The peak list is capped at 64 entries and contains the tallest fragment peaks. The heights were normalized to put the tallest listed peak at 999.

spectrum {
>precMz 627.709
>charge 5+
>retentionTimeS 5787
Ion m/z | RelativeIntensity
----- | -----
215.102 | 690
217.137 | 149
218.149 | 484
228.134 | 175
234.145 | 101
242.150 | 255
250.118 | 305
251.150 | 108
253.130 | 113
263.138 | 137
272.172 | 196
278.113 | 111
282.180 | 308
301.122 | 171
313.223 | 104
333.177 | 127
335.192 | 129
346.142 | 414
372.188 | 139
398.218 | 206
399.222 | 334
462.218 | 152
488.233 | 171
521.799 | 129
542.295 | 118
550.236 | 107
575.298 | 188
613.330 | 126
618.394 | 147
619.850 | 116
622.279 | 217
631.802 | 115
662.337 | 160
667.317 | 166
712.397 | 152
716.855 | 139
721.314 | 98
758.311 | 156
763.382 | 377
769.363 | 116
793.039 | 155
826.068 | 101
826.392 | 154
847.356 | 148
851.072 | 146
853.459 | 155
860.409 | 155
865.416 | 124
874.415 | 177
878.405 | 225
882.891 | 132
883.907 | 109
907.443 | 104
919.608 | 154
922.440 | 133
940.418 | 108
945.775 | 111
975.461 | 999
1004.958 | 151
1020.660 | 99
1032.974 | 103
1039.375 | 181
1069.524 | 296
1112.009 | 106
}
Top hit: VTVAGLAGKDPVQCSRDVM[+15.9949]ICPDTSLEDAK
Certainty: 0.90
Explained intensity: 36%; Bond coverage: 10 of 29; Protein's organism: Mus musculus; Order not shown by the fragments: V1-V3, A4-D10, P11-C21, A29-K30
Ion assignments: 218.149 y(2)+; 228.134 int(VAG); 242.150 int(AGL); 282.180 b(3)-H2O+; 333.177 y(3)+; 372.188 int(AGKD); 462.218 y(4)+; 488.233 y(9)++; 575.298 y(5)+; 662.337 y(6)+; 763.382 y(7)+; 860.409 y(8)-H2O+; 878.405 y(8)+; 945.775 y(27)+++; 975.461 y(9)+; 1004.958 y(18)-H2O++; 1112.009 y(20)++

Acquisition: The analysed material came from Mus musculus. The study asks how loss of the adaptor protein GRB2 in microglia affects brain development and cerebrospinal fluid homeostasis. Whole brains from control (Grb2 fl/fl) mice and hydrocephalic mice with microglia-specific Grb2 deletion (Cx3cr1-Cre Grb2 fl/fl) were compared by label-free proteomics. Recorded for this sample: material: whole brain; genotype: wild type (Grb2 fl/fl control). Proteolytic enzyme: trypsin. The mass spectrometer used was Q Exactive Plus, with HCD as the fragmentation method.